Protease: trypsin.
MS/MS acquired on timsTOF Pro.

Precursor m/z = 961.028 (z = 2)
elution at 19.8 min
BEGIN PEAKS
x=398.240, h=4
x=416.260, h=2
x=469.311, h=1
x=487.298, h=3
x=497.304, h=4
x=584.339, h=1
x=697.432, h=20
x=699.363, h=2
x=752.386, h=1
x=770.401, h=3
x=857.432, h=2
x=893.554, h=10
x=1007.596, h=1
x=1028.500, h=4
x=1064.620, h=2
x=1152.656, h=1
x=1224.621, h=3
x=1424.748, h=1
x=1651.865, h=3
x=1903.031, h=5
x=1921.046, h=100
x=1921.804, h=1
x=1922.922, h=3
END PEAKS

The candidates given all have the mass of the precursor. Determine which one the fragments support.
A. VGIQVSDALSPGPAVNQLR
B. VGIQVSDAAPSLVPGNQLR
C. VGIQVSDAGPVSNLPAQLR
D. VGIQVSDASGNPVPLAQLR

D

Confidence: 99%
Interpreted peaks: b4 398.240, y3 416.260, a5 469.311, y4 487.298, b5 497.304, b6 584.339, y6 697.432, b7 699.363, b8-H2O 752.386, b8 770.401, b9 857.432, y8 893.554, y9 1007.596, b11 1028.500, y10 1064.620, b13 1224.621, y14 1424.748, y16 1651.865, prec 1921.046